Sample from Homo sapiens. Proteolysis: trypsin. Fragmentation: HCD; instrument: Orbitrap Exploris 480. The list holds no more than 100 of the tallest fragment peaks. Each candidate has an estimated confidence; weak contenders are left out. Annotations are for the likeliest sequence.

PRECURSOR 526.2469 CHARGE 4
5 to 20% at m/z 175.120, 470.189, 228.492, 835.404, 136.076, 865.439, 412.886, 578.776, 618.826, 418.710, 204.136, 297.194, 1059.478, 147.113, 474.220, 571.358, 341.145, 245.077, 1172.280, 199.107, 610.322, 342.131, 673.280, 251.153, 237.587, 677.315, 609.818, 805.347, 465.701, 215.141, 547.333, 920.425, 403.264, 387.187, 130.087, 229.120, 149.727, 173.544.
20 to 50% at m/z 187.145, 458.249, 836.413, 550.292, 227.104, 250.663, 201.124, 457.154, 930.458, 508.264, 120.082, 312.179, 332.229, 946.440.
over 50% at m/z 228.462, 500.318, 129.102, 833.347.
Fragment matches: y1 +K 147.113, y2 +G 204.136, y3 +K 332.229, y4 +A 403.264, y5 +P 500.318, y5 2+ 250.663, y6 +A 571.358, y9 +DDE 930.458, y10 +E 1059.478, y11 2+ +P 578.776, b9 946.440, y1-H2O 129.102, y1-NH3 130.087, int PAK 297.194, int PEGG 341.145, int PED 342.131, int PEDD 457.154, int PEGGE 470.189
Likeliest peptide: LPEHPEGGEPEDDEAPAKGK, probable
Elemental formula: C89H136N24O35; Error: -0.7 ppm; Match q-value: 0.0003; Observed mass: 2100.958 Da; Residues the ladder does not order: L1-E9, D12-E14